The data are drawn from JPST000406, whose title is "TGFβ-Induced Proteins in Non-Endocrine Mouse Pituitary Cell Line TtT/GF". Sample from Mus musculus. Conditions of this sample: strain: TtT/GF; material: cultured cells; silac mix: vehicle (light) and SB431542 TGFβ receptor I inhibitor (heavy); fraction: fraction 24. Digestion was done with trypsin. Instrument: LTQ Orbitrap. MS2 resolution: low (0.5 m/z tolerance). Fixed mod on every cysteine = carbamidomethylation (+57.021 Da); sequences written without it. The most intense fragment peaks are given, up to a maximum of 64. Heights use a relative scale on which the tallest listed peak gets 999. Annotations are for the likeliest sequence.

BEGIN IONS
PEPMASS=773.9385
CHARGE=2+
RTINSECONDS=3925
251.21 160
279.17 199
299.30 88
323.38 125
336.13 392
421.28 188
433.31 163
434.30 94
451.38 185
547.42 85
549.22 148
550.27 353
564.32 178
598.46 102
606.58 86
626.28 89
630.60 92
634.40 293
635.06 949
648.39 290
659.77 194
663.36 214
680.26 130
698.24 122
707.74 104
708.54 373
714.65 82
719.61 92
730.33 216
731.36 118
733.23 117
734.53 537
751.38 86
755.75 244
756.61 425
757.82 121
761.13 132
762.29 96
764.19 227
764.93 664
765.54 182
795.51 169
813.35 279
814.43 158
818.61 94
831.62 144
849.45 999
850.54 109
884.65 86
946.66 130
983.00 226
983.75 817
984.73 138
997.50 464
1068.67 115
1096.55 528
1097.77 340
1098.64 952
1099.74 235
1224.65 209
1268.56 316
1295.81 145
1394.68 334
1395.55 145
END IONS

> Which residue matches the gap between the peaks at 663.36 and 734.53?
Taking the difference yields 71.17, in agreement with alanine (A), residue mass 71.04.

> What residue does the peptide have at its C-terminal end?
Residue: lysine (K).

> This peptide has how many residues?
Length: 14 residues.

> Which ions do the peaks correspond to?
a2	251.21
b2	279.17
b3	336.13
a4	421.28
y4-H2O	433.31
y4	451.38
y5	550.27
b5	564.32
y11 2+	606.58
y12 2+	635.06
b12 2+	648.39
y6	663.36
b6-H2O	680.26
b6	698.24
y13 2+	708.54
y7	734.53
parent-H2O 2+	764.93
b7	813.35
b7 isotope	814.43
y8	849.45
y8 isotope	850.54
y9	983.75
y9 isotope	984.73
b9	997.50
b10	1096.55
y10	1098.64
y10 isotope	1099.74
b11	1224.65
y12	1268.56
b13	1394.68
b13 isotope	1395.55

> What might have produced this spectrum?
MFGIDK(+6)DAIVQAVK(+6) [very strong]

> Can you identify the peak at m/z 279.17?
m/z 279.17 is due to b2, that is, the first 2 residues (MF), charge 1+.